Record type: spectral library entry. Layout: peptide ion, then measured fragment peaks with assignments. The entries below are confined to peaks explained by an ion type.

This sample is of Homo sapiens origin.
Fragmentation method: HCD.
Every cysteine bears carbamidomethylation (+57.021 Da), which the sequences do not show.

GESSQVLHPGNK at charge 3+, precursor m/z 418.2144
101.07, 35 immonium Q
102.06, 35 immonium E
110.07, 44 immonium H
129.10, 13 y1-H2O
130.09, 6 y1-NH3
147.08, 14 internal SS-CO
147.11, 11 y1
157.06, 5 internal SS-H2O
159.08, 100 a2
175.07, 12 internal SS
187.07, 52 b2
200.14, 5 internal QV-CO
208.12, 3 y4²⁺
216.10, 15 internal SQ
228.13, 3 internal QV
235.12, 6 internal HP
251.15, 5 internal LH
256.09, 3 b3-H2O
261.16, 6 y2
269.12, 7 internal PGN
276.65, 5 y5²⁺
285.12, 9 internal SSQ-H2O
303.13, 13 internal SSQ
315.17, 5 internal SQV
318.18, 10 y3
333.19, 5 y6²⁺
350.22, 6 internal VLH
382.73, 7 y7²⁺
397.22, 7 y4-H2O
398.20, 5 y4-NH3
402.20, 10 internal SSQV
415.23, 95 y4
438.24, 20 y8-NH3²⁺
446.75, 5 y8²⁺
490.27, 13 y9²⁺
533.79, 16 y10²⁺
552.29, 20 y5
665.37, 28 y6
764.44, 27 y7
875.47, 7 y8-NH3
892.50, 5 y8
Match confidence: 99%